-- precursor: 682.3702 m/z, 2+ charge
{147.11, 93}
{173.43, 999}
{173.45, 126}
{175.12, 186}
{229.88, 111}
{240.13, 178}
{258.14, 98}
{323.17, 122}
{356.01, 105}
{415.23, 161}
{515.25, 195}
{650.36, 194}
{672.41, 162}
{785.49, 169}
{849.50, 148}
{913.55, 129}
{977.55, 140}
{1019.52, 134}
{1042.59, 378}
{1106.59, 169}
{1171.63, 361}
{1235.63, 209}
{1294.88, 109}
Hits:
* KEEGAISTIM(+15.99)LR, 0.90
Elemental formula: C57H102N16O20S; Calculated mass: 1362.7177 Da; Error: +6.0 ppm; Explained intensity: 51%; Cleavages seen: 4 of 11; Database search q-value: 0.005; Organism: Clostridioides difficile; Precursor neutral mass: 1362.726 Da
Peak annotations:
m/z 175.12: y1
m/z 240.13: b2-H2O
m/z 258.14: b2
m/z 650.36: parent-CH4SO^2+
m/z 672.41: y6-CH4SO
m/z 785.49: y7-CH4SO
m/z 913.55: y9-CH4SO
m/z 977.55: y9
m/z 1042.59: y10-CH4SO
m/z 1106.59: y10
m/z 1171.63: y11-CH4SO
m/z 1235.63: y11

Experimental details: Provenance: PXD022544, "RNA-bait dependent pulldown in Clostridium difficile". Source species: Clostridioides difficile 630. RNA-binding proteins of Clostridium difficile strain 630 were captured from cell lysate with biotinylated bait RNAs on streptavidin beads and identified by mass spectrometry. Sample conditions: strain: 630; material: cell lysate; extract: RNA-bait pull-down eluate (streptavidin beads). Proteolysis was carried out with trypsin. Setup: Orbitrap Fusion, HCD.